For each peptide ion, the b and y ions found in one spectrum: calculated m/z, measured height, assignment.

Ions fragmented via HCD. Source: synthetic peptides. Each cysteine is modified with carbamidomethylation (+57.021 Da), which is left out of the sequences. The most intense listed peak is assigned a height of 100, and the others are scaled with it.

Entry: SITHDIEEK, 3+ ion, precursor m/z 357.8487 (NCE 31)
147.113 34 <y1>
201.123 19 <b2>
220.119 1 <b4++>
259.645 1 <y4++>
276.155 23 <y2>
277.632 2 <b5++>
302.171 1 <b3>
385.688 49 <y6++>
398.695 1 <b7++>
405.198 6 <y3>
436.211 100 <y7++>
439.230 3 <b4>
463.217 1 <b8++>
492.753 9 <y8++>
518.282 8 <y4>
554.257 3 <b5>
633.309 41 <y5>
667.341 1 <b6>
770.368 6 <y6>
796.384 1 <b7>
871.416 2 <y7>

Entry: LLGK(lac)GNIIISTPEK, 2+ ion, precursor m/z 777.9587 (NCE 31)
147.113 26 <y1>
227.175 60 <b2>
276.155 9 <y2>
284.197 9 <b3>
373.208 100 <y3>
450.774 2 <y8++>
474.256 25 <y4>
484.313 9 <b4>
536.306 3 <y10++>
541.334 6 <b5>
561.288 63 <y5>
636.364 6 <y11++>
655.377 15 <b6>
664.875 1 <y12++>
674.372 36 <y6>
721.417 3 <y13++>
768.461 16 <b7>
787.456 61 <y7>
881.545 9 <b8>
900.540 15 <y8>
994.630 1 <b9>
1014.583 16 <y9>
1071.604 83 <y10>
1081.662 1 <b10>
1182.709 1 <b11>
1271.721 6 <y11>
1328.742 58 <y12>
1441.826 1 <y13>

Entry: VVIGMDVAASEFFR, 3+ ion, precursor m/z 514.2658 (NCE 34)
175.119 65 <y1>
199.144 46 <b2>
312.228 9 <b3>
322.187 19 <y2>
369.250 10 <b4>
469.256 68 <y3>
598.298 43 <y4>
615.317 28 <b6>
685.330 63 <y5>
714.385 13 <b7>
756.367 100 <y6>
827.405 64 <y7>
926.473 10 <y8>
1041.500 11 <y9>
1229.562 17 <y11>

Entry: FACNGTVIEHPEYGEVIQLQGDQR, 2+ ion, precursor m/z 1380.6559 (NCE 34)
175.119 16 <y1>
303.178 100 <y2>
844.427 14 <y7>
884.934 10 <y15++>
957.511 17 <y8>
1129.510 32 <b10>
1242.644 20 <y11>
1631.802 90 <y14>
1768.861 20 <y15>
1897.904 12 <y16>

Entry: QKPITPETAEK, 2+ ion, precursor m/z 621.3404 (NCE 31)
147.113 10 <y1>
257.161 3 <b2>
276.155 5 <y2>
337.671 1 <y6++>
347.193 3 <y3>
354.214 1 <b3>
448.240 7 <y4>
448.248 7 <b8++>
467.298 1 <b4>
483.766 1 <b9++>
493.264 23 <y9++>
548.288 1 <b10++>
577.283 4 <y5>
674.336 44 <y6>
775.383 25 <y7>
794.441 1 <b7>
888.467 7 <y8>
985.520 100 <y9>
1095.568 1 <b10>
1113.615 1 <y10>

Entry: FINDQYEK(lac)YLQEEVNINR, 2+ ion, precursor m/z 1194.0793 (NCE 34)
175.119 37 <y1>
261.160 24 <b2>
289.162 30 <y2>
375.203 13 <b3>
402.246 19 <y3>
490.230 20 <b4>
516.289 65 <y4>
615.357 37 <y5>
618.288 11 <b5>
744.400 46 <y6>
873.442 55 <y7>
1001.501 76 <y8>
1110.510 8 <b8>
1114.585 94 <y9>
1277.648 100 <y10>
1477.765 57 <y11>
1606.807 44 <y12>
1769.870 32 <y13>
1897.929 6 <y14>

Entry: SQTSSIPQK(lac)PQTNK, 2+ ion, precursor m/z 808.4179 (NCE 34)
147.113 2 <y1>
216.098 29 <b2>
261.156 3 <y2>
317.146 12 <b3>
362.203 8 <y3>
404.178 2 <b4>
490.262 2 <y4>
491.210 2 <b5>
506.775 7 <y8++>
587.315 70 <y5>
604.294 1 <b6>
701.346 1 <b7>
735.365 1 <b13++>
787.431 16 <y6>
915.489 3 <y7>
1012.542 100 <y8>
1125.626 6 <y9>
1212.658 4 <y10>
1299.690 5 <y11>
1400.738 5 <y12>

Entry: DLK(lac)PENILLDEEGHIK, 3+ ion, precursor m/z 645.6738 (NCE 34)
147.113 12 <y1>
229.118 19 <b2>
260.197 9 <y2>
397.256 9 <y3>
414.198 3 <y7++>
429.234 62 <b3>
454.277 22 <y4>
470.740 2 <y8++>
583.320 20 <y5>
583.824 1 <y10++>
712.362 29 <y6>
753.894 16 <y13++>
769.373 13 <b6>
827.389 69 <y7>
853.952 7 <y14++>
882.457 20 <b7>
940.473 100 <y8>
995.541 3 <b8>
1053.557 61 <y9>
1166.642 11 <y10>
1280.684 19 <y11>
1409.727 9 <y12>
1506.780 3 <y13>